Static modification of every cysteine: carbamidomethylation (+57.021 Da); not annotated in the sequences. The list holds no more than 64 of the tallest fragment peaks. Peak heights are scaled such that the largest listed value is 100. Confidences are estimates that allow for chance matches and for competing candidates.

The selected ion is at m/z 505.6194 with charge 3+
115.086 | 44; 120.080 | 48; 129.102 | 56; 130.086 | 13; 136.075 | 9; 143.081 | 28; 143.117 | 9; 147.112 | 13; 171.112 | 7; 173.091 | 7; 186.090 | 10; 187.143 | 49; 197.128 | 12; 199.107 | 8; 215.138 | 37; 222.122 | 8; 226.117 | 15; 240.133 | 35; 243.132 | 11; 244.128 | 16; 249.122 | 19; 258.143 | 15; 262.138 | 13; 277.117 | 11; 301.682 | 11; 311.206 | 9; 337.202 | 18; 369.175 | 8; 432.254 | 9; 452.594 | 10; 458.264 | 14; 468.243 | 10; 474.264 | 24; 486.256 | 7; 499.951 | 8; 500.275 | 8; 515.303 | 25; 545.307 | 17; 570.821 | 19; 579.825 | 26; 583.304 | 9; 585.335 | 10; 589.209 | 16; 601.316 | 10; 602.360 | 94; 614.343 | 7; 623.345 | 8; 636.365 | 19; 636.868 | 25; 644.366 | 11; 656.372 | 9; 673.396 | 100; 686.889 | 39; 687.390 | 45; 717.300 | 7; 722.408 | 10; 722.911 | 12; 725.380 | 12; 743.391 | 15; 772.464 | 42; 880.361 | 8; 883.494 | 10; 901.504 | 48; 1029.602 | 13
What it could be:
* AATLEKEVAGLREK	0.99
Mods: none
Elemental formula: C65H115N19O22
Error: -6.6 ppm
Intensity explained: 76%
Cleavages seen: 11 of 13
Source protein: Tuftelin (TUFT1, Q9NNX1)
Residues: 274-287
Organism: Homo sapiens
Observed mass: 1513.836 Da
Assignments: 673.396 (y6) | 602.360 (y5) | 129.102 (y1-H2O) | 187.143 (internal TL-CO) | 901.504 (y8) | 687.390 (y12²⁺+i) | 115.086 (a2) | 772.464 (y7) | 686.889 (y12²⁺) | 215.138 (internal TL) | 143.081 (b2) | 579.825 (y10²⁺) | 515.303 (y9²⁺) | 636.868 (y11²⁺+i) | 570.821 (y10-H2O²⁺) | 636.365 (y11²⁺) | 337.202 (y6²⁺) | 244.128 (b3) | 226.117 (b3-H2O) | 258.143 (y2-H2O) | 743.391 (b7) | 458.264 (y12³⁺) | 130.086 (y1-NH3) | 1029.602 (y9) | 147.112 (y1) | 197.128 (internal TL-H2O) | 725.380 (b7-H2O) | 722.911 (y13²⁺+i) | 301.682 (y5²⁺) | 243.132 (internal LE) | 468.243 (b5-H2O) | 585.335 (y5-NH3) | 883.494 (y8-H2O) | 722.408 (y13²⁺) | 656.372 (y6-NH3) | 432.254 (y3) | 143.117 (internal VA-CO) | 171.112 (internal VA) | 486.256 (b5) | 173.091 (internal AT) | 614.343 (b6)

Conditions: The material is from Homo sapiens. Protease: trypsin. How were the ions fragmented? By HCD.